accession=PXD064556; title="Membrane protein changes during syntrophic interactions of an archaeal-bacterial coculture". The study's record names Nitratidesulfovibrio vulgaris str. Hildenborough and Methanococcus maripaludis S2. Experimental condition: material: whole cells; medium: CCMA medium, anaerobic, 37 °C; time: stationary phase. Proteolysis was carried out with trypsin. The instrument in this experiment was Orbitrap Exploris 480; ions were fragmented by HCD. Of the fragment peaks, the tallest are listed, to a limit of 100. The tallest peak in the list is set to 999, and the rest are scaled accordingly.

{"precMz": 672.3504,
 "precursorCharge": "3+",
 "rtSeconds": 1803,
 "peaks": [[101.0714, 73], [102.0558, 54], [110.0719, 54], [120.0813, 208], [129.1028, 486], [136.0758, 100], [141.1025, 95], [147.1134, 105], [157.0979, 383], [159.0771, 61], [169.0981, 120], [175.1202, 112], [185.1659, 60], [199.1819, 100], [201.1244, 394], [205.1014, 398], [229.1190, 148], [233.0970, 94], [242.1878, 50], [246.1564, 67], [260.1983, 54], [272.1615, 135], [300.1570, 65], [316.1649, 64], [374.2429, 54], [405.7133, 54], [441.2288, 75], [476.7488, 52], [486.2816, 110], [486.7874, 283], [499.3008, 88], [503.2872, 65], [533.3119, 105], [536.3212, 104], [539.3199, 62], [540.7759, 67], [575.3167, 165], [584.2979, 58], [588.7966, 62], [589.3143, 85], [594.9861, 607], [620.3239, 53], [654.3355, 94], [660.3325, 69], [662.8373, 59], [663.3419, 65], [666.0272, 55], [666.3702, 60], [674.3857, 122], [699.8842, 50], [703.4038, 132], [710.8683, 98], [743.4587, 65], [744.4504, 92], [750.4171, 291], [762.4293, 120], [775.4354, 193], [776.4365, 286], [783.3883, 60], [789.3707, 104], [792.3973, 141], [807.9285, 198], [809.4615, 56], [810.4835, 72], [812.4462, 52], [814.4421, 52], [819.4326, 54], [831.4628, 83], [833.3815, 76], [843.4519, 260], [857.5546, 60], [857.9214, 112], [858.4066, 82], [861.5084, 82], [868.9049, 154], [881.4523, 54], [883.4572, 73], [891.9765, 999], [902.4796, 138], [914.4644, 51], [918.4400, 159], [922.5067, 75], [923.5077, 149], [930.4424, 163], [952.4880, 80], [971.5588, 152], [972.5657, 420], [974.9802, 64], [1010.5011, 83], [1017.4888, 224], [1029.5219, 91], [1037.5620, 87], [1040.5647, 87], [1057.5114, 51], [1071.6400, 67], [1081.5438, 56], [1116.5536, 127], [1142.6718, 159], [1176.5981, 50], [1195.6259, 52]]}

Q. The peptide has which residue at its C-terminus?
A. That is lysine (K).

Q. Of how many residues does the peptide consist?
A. Its length is 18 residues.

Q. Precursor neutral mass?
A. Computed: 2014.029 Da. Method: (m/z − 1.00728) × 3.

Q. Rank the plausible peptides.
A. TMPADIREQAAQSLENLK (confidence 99%)

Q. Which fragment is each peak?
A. y_1 (147.1134) | y_2 (260.1983) | y_3 (374.2429) | y_4 (503.2872) | y_6 (703.4038) | y_7 (831.4628) | y_13^2 (750.4171) | y_14^2 (807.9285) | y_15^2 (843.4519) | y_16^2 (891.9765) | y_16^3 (594.9861) | b_2 (233.0970) | y_1-H2O (129.1028) | y_2-H2O (242.1878) | y_7-NH3 (814.4421) | y_16-NH3^2 (883.4572) | a_2 (205.1014) | internal-ADI (300.1570) | imm. Q (101.0714) | imm. E (102.0558)
Probable second peptide in the scan: FGTNFTVSIEAR, charge 2, m/z 671.35; its peaks: y_1 (175.1202) | y_2 (246.1564) | y_5 (575.3167) | y_6 (674.3857) | y_7 (775.4354) | y_8 (922.5067)